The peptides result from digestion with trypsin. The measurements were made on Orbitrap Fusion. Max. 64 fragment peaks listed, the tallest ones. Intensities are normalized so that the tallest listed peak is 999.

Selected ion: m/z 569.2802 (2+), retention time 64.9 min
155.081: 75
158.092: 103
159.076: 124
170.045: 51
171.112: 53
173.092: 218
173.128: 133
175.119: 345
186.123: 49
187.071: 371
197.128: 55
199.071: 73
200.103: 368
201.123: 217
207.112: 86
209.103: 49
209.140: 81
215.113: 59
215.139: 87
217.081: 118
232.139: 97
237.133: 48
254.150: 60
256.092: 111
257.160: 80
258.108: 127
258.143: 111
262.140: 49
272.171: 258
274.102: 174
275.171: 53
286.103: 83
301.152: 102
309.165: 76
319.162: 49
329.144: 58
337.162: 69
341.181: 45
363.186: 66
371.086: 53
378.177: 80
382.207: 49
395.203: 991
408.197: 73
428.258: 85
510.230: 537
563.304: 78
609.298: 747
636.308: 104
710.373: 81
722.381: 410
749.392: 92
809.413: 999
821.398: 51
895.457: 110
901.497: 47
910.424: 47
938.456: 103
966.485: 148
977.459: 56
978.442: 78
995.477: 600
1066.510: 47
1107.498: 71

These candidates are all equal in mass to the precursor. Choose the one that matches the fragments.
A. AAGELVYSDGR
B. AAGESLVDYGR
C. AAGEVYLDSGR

Option B.

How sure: 0.99
Marked peaks:
175.119: y_1
232.139: y_2
395.203: y_3
510.230: y_4
609.298: y_5
722.381: y_6
809.413: y_7
938.456: y_8
995.477: y_9
1066.510: y_10
200.103: b_3
329.144: b_4
158.092: y_1-NH3
215.113: y_2-NH3
378.177: y_3-NH3
977.459: y_9-H2O
978.442: y_9-NH3
301.152: a_4
159.076: internal GE-CO
173.128: internal SL-CO
187.071: internal GE
199.071: internal ES-H2O
201.123: internal SL
217.081: internal ES
256.092: internal GES-H2O
258.108: internal AGE
274.102: internal GES